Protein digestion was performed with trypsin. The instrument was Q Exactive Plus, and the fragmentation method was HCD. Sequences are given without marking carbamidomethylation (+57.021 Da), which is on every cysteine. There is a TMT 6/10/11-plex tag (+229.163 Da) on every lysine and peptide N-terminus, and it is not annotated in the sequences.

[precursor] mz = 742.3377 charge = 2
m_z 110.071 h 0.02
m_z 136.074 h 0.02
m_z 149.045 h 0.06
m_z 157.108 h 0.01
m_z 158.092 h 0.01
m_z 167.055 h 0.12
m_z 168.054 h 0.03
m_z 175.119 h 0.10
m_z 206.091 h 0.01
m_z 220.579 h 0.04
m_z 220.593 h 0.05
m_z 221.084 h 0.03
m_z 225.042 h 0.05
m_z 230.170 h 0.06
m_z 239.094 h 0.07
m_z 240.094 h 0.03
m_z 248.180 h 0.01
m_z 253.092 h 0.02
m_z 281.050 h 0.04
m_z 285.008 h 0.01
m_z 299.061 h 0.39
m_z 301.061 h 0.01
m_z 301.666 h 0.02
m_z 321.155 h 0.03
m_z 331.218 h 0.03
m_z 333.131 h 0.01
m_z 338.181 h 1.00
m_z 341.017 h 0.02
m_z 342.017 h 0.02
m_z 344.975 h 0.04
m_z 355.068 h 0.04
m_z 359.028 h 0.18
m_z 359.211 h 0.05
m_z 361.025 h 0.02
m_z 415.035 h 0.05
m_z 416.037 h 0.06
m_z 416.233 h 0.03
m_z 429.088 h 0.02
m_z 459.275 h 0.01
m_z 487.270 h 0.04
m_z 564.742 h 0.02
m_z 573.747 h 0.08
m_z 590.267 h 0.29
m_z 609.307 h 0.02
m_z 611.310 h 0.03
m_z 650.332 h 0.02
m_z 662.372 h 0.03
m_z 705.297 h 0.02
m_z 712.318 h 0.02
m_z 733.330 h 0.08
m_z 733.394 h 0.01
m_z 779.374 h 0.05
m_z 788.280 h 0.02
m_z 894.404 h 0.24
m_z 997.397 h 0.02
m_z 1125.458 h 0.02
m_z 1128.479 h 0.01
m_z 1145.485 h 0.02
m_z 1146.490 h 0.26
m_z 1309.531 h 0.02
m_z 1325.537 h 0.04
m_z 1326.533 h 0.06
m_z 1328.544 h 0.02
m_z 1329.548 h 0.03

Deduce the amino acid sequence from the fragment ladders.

The precursor m/z of 742.3377 at charge 2+ translates to a neutral mass of 1482.661 Da.

With water plus a proton (19.018) as the starting point, the y ladder from the C-terminus reads:
y1 175.119: +156.101 = R
y2 338.181: +163.062 = Y
y4 590.267: +252.086 = perhaps D + H (order unknown)
y5 705.297: +115.030 = D
y7 997.397: +292.100 = perhaps E + Y (order unknown)
y(n) 1125.458: +128.061 = perhaps Q, or A + G (order unknown)
Spacing between the final y ion and MH+: 358.21 = E with the terminal +229.16

The b ions, taken from the N-terminus, build up from a proton (1.007):
b1 359.211: +358.204 = E with the terminal +229.16
b2 416.233: +57.022 = G
b3 487.270: +71.037 = A
b4 650.332: +163.062 = Y
b5 779.374: +129.042 = E
b6 894.404: +115.030 = D
b8 1146.490: +252.086 = perhaps D + H (order unknown)
Difference between MH+ less water and the last b ion: 319.17 = perhaps R + Y (order unknown)

From these steps alone: EGAYED(252.086 Da)YR.

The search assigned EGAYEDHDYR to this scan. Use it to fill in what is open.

Gap 252.086 -> HD (252.086)
Its calculated mass is 1482.658 Da, and the precursor gives 1482.661.

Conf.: firm
What each peak is: 175.119 y1; 338.181 y2; 590.267 y4; 705.297 y5; 997.397 y7; 1125.458 y9; 359.211 b1; 416.233 b2; 487.270 b3; 650.332 b4; 779.374 b5; 894.404 b6; 1146.490 b8; 573.747 b8^2; 157.108 y1-H2O; 158.092 y1-NH3; 321.155 y2-NH3; 1128.479 b8-H2O; 564.742 b8-H2O^2; 331.218 a1; 459.275 a3; 733.330 parent-H2O^2; 253.092 internal DH; 110.071 Imm-H; 136.074 Imm-Y; 230.170 cleaved tag